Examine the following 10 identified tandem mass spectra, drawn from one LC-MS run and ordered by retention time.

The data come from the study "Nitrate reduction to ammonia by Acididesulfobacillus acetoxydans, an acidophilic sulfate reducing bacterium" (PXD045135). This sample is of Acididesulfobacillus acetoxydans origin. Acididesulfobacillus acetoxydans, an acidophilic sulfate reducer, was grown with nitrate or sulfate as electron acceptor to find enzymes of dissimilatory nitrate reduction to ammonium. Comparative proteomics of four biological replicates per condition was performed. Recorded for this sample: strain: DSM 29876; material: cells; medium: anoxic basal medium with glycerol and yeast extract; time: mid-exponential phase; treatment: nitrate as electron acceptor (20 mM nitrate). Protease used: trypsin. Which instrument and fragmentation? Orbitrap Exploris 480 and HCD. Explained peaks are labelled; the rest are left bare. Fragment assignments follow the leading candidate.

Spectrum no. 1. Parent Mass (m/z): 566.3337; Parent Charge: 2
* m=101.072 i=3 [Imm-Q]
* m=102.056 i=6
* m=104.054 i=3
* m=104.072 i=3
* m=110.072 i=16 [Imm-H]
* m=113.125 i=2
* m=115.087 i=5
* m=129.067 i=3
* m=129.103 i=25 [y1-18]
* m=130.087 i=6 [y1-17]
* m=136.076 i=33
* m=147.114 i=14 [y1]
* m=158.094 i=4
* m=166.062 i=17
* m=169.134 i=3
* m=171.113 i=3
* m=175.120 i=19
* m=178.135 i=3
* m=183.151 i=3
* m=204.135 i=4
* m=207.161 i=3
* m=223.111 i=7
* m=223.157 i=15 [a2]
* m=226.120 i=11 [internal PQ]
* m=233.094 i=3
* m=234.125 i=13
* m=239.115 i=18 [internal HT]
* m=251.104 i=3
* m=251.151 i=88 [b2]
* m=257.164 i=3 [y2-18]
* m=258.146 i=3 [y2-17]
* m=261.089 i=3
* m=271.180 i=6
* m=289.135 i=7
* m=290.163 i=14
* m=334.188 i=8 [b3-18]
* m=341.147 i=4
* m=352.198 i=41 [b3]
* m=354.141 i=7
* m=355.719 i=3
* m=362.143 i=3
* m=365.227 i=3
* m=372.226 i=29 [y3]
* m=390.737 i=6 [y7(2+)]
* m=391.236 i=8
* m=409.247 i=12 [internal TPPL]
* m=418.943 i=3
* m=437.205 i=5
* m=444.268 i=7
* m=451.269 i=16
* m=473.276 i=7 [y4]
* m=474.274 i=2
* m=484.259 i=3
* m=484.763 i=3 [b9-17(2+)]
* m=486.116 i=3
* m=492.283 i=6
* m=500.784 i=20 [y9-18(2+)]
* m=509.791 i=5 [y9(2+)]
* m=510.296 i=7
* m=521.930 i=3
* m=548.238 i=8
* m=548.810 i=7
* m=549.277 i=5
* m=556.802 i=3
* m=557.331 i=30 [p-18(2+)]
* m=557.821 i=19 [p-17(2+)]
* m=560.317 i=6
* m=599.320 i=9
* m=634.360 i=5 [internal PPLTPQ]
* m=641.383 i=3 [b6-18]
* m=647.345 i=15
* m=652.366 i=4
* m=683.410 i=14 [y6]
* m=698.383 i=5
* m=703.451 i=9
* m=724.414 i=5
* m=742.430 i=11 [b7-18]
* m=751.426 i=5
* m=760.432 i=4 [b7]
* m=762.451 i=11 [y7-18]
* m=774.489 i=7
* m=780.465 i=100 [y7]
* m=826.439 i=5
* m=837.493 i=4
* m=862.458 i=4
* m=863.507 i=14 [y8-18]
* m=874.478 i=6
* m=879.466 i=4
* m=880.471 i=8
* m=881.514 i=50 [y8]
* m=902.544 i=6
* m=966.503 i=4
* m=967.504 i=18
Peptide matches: {"LHTPPLTPQK": 0.99}
Residues whose order the peaks leave open: P5-L6, P8-Q9

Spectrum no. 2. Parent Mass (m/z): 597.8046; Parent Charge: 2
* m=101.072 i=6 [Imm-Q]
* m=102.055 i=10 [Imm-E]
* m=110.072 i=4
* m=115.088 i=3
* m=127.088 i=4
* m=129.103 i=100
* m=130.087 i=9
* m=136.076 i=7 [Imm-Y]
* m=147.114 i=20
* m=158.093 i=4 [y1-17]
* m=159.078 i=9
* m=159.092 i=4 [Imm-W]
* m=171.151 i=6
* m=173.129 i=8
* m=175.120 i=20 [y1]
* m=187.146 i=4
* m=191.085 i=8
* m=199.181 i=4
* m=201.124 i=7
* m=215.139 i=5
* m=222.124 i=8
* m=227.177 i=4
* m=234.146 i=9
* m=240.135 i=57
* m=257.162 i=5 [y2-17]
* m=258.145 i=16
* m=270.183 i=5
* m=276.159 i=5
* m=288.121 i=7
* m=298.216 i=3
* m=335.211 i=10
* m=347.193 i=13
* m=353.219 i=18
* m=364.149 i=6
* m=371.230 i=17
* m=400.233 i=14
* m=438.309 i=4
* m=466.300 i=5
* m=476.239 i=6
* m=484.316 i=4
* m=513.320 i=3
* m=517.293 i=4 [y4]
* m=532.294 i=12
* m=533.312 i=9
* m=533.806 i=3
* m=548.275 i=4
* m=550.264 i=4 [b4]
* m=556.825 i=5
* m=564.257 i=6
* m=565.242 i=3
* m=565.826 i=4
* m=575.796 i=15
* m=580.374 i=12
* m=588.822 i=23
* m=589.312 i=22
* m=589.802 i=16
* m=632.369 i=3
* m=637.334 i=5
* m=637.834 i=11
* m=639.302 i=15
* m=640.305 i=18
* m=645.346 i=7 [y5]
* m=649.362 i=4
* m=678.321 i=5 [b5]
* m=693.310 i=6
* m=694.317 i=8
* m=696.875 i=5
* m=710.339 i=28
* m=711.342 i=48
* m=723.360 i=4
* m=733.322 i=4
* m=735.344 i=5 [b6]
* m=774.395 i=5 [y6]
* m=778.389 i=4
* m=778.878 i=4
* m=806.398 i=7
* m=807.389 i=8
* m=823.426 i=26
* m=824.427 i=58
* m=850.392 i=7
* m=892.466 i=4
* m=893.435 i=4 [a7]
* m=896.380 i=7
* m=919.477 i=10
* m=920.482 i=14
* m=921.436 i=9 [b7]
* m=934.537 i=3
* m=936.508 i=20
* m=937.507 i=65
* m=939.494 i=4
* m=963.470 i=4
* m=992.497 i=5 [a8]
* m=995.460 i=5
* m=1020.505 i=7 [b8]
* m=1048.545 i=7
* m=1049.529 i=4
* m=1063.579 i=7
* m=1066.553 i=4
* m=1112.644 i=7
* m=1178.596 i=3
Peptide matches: {"TRYEQGWVR": 0.90}
Residues whose order the peaks leave open: T1-Y3

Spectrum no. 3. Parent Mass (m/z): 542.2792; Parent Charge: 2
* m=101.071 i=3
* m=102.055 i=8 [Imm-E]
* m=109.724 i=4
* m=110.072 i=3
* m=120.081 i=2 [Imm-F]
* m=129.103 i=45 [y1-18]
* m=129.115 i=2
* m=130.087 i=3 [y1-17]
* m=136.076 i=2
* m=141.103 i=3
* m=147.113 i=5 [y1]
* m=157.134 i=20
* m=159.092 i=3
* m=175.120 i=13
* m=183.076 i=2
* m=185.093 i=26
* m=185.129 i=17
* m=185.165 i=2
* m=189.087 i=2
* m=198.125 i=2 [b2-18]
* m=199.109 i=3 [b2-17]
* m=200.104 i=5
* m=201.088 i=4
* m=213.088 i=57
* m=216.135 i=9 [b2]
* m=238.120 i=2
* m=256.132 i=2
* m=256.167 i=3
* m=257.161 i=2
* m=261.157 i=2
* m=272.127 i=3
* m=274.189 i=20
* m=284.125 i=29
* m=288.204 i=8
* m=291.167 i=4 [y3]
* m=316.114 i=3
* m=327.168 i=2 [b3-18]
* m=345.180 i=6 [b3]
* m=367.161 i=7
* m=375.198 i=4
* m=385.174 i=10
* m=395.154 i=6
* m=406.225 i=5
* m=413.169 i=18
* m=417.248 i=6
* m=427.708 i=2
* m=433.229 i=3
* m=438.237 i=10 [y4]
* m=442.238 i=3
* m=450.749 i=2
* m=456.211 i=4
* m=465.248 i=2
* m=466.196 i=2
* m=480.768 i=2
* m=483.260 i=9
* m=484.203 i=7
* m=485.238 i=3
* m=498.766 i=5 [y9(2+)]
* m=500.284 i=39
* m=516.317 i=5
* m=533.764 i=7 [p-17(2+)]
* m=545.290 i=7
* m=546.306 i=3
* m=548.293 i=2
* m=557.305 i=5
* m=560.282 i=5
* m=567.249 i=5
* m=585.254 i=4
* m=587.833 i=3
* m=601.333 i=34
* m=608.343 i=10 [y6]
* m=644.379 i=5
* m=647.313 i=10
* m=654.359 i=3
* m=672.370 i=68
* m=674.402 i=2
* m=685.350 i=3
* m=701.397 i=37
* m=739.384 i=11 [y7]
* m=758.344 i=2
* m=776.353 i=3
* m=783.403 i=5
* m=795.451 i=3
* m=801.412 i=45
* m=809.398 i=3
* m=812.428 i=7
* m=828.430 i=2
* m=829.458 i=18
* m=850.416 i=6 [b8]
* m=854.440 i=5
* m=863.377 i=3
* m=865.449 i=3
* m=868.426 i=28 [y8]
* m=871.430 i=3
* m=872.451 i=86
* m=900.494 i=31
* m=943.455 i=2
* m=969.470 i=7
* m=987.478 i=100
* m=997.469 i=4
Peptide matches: {"SKEMGIFGSK": 0.90}
Residues whose order the peaks leave open: G5-I6
Likely co-fragmented peptide: ALAQGQVELR/2 at m/z 542.81, with 175.120: y1, 185.129: b2, 256.167: b3, 288.204: y2, 417.248: y3, 516.317: y4, 644.379: y5, 701.397: y6, 829.458: y7, 900.494: y8

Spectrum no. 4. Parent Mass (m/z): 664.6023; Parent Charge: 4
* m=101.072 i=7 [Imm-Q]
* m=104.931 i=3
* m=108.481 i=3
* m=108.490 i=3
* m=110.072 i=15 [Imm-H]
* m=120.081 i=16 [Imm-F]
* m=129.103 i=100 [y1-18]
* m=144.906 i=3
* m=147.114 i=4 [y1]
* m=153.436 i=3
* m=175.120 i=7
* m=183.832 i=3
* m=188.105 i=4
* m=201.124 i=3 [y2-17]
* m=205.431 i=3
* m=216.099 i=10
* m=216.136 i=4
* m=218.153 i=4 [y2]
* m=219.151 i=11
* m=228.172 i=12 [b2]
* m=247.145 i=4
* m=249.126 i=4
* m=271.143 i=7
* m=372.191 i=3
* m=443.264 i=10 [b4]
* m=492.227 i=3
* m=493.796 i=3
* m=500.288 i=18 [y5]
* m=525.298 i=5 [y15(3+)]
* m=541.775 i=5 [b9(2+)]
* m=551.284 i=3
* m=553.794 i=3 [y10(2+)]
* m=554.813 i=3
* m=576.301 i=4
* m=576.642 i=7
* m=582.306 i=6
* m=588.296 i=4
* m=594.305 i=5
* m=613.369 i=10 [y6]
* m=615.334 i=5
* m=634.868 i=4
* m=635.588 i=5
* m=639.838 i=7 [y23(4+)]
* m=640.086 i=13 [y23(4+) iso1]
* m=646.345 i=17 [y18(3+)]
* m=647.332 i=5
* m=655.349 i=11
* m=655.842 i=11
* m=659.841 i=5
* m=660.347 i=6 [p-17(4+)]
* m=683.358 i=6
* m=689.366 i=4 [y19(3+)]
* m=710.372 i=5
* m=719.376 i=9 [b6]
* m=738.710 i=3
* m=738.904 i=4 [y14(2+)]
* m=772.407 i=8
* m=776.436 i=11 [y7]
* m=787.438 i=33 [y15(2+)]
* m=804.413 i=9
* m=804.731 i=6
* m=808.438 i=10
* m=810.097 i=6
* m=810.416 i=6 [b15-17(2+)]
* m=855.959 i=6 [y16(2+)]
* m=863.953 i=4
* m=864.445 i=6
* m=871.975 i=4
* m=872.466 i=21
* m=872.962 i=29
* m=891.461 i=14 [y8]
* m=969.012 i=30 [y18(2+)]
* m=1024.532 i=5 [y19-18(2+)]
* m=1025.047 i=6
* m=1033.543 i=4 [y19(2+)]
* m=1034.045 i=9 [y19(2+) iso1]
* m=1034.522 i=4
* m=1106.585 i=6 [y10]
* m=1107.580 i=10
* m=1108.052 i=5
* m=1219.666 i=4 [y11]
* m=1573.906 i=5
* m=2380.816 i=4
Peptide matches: {"VKNTFEPEHPGTVISKDYIGPQAK": 0.99}
Residues whose order the peaks leave open: N3-T4, P7-E8, G11-V13, S15-K16, G20-Q22

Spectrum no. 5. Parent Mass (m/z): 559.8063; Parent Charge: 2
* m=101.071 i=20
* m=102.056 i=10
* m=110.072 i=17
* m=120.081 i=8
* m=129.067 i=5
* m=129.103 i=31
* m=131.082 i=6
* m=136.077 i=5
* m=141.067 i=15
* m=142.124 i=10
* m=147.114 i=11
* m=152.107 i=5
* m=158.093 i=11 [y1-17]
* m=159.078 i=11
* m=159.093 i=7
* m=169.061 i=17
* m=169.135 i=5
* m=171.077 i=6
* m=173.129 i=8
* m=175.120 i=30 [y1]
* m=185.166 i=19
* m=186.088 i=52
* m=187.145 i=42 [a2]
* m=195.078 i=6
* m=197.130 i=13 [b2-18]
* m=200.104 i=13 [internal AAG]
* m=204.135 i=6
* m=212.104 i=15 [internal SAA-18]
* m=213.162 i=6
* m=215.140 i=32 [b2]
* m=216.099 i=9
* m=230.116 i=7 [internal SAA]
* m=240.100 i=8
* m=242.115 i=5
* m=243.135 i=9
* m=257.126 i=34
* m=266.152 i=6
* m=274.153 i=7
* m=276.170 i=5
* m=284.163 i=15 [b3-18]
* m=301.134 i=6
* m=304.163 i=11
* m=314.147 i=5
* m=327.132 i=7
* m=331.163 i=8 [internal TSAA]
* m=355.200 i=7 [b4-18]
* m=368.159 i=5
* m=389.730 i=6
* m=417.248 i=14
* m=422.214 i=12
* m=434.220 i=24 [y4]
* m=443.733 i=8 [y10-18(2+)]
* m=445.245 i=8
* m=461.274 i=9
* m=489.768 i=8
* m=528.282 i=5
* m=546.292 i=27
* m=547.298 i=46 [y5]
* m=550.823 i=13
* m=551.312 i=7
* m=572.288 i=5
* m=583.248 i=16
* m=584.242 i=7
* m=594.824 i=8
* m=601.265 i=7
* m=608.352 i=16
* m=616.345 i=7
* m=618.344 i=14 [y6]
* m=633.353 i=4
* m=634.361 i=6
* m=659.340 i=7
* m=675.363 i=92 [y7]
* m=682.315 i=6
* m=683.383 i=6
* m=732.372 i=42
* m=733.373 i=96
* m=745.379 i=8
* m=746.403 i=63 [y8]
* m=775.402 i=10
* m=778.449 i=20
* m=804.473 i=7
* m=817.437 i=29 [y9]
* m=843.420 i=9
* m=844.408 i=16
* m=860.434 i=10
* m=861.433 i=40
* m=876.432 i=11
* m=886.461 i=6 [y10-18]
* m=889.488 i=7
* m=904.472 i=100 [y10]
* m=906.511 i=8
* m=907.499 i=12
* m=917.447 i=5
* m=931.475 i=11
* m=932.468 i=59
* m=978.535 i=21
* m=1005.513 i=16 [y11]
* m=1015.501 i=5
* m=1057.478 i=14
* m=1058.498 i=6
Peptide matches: {"LTSAAGALGMAR": 0.99}
Residues whose order the peaks leave open: G9-A11
Likely co-fragmented peptide: QESQQVAEGLFKEGK/3 at m/z 559.96, with 147.114: y1, 204.135: y2, 461.274: y4, 778.449: y7, 907.499: y8, 978.535: y9

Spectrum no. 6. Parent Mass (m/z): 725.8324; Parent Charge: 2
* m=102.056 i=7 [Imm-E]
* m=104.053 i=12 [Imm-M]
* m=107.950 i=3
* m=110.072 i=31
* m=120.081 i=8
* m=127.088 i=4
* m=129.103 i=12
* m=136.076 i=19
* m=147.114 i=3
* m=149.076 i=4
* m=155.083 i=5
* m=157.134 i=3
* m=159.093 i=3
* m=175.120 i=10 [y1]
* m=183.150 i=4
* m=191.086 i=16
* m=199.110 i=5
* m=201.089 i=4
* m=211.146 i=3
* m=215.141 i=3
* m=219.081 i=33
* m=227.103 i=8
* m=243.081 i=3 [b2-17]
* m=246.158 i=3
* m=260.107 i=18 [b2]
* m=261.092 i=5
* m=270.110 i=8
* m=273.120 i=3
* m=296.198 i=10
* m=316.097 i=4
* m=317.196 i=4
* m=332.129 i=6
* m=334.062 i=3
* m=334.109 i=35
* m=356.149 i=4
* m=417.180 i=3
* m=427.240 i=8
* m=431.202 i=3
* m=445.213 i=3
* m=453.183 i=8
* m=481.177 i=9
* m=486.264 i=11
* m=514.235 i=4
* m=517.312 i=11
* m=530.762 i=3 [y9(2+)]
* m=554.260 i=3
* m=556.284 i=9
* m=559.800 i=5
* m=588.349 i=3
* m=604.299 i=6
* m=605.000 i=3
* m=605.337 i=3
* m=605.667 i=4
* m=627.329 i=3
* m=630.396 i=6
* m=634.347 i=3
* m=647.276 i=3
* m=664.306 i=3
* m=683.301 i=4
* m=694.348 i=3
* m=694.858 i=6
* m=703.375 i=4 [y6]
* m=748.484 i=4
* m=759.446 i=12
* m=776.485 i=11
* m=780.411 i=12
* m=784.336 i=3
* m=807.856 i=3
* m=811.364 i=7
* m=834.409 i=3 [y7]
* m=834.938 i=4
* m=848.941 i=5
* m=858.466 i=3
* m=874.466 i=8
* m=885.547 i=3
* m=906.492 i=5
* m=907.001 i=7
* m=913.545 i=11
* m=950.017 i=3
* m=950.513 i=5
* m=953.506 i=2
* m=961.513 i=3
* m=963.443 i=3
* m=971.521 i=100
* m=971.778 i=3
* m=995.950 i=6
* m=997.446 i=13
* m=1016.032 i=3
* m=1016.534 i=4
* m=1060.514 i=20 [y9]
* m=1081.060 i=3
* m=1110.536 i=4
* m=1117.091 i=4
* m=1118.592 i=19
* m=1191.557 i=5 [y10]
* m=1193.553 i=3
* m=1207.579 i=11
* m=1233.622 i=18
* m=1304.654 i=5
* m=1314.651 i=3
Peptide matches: {"MQMPEMLDNVSR": 0.90}
Residues whose order the peaks leave open: M1-Q2, P4-E5, L7-S11
Likely co-fragmented peptide: NPVRLPVHPEAFSDHPLWQEYSER/4 at m/z 726.61, with 554.260: y4, 683.301: y5, 776.485: b7, 811.364: y6, 913.545: b8, 997.446: y7, 1207.579: y9

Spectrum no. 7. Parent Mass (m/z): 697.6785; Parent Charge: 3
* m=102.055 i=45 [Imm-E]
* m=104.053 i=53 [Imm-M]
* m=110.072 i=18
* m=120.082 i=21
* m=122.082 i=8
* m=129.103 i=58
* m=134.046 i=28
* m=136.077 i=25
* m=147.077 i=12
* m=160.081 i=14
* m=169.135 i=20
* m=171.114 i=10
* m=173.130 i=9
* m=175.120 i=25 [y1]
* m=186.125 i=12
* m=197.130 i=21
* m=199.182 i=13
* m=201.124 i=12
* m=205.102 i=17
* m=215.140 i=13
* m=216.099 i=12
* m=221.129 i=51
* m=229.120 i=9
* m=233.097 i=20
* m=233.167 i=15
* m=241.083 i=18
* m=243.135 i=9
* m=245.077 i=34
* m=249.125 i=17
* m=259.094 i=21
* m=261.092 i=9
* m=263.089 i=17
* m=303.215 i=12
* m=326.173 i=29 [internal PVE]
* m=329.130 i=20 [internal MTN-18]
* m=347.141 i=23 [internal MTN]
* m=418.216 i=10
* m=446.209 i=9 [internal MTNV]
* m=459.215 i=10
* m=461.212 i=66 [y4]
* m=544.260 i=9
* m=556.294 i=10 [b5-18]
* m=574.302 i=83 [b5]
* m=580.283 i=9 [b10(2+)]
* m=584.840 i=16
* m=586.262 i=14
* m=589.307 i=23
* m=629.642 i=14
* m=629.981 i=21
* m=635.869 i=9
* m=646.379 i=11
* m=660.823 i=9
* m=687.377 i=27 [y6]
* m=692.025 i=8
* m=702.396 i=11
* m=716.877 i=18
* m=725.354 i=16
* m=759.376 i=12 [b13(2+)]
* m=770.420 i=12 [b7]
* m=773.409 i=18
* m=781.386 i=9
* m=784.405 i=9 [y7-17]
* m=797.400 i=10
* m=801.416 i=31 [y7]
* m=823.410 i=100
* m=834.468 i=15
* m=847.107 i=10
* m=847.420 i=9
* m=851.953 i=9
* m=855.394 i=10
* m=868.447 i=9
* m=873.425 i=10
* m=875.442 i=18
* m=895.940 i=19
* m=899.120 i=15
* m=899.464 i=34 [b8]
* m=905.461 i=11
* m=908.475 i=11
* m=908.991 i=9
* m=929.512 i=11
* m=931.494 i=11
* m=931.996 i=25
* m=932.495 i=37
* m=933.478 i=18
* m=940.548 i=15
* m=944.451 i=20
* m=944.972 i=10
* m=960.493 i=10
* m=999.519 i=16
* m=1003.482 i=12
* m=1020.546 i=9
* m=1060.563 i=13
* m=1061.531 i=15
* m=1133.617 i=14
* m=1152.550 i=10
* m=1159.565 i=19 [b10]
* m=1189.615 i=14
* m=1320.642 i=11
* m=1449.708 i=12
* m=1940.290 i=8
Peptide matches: {"KMTNVPVEMEMNLLGNDR": 0.99}
Residues whose order the peaks leave open: K1-V5, P6-V7, M9-E10, G15-D17

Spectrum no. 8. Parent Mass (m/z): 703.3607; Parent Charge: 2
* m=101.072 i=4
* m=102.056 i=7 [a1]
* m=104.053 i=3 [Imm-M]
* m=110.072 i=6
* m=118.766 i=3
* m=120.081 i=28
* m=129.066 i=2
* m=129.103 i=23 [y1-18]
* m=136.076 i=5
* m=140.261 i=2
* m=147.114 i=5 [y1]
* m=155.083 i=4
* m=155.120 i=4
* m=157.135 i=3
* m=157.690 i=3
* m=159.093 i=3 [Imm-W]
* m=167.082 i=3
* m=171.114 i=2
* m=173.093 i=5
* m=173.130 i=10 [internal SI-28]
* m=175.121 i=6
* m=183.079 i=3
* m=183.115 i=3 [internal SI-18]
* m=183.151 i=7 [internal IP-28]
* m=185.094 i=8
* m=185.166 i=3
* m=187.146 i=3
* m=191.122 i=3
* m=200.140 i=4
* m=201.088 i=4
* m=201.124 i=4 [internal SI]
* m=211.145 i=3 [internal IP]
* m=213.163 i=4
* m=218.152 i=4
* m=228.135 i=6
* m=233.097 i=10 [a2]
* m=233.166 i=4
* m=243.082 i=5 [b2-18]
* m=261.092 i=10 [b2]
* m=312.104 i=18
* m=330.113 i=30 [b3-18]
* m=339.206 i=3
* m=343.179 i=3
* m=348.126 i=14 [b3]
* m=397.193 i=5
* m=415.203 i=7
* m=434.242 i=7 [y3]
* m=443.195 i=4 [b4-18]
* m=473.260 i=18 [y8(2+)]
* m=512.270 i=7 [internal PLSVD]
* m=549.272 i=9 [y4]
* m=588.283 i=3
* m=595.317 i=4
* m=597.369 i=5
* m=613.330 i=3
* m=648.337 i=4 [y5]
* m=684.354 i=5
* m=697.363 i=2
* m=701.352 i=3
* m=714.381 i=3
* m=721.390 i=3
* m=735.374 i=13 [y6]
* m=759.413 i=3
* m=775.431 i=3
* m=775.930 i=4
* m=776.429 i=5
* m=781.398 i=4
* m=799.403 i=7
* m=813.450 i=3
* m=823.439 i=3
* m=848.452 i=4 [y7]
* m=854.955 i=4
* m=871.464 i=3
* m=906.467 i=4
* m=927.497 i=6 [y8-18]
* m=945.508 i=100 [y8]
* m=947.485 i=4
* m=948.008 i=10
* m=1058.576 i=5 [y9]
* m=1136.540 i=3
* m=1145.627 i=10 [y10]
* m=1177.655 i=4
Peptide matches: {"EMSIPLSVDTWK": 0.99}
Residues whose order the peaks leave open: E1-M2, T10-W11

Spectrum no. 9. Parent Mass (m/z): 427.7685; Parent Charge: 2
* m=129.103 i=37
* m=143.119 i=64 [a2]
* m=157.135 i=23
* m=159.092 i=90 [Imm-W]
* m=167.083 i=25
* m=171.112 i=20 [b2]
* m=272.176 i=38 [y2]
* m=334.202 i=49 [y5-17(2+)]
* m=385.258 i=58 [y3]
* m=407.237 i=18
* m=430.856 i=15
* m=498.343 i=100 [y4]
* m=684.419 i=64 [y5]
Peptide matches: {"GLWLLPR": 0.99}
Residues whose order the peaks leave open: G1-L2, P6-R7

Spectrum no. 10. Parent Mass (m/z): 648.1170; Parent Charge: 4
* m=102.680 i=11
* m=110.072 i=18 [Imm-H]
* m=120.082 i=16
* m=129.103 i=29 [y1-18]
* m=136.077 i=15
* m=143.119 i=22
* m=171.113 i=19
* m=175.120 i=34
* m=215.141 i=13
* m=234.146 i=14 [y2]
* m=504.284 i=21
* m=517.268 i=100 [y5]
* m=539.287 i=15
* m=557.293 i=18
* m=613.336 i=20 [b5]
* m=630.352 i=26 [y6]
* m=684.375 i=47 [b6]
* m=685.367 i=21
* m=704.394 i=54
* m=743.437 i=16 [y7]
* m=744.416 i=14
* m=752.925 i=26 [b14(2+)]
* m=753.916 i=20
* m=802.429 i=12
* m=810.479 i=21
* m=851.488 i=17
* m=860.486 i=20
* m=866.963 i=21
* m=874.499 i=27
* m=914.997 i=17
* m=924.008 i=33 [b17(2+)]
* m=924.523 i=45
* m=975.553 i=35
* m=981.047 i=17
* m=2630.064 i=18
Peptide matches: {"IRVEDAVGSVLLHDLTQILPGESK": 0.90}
Residues whose order the peaks leave open: I1-D5, V7-D14, L15-Q17, P20-E22, S23-K24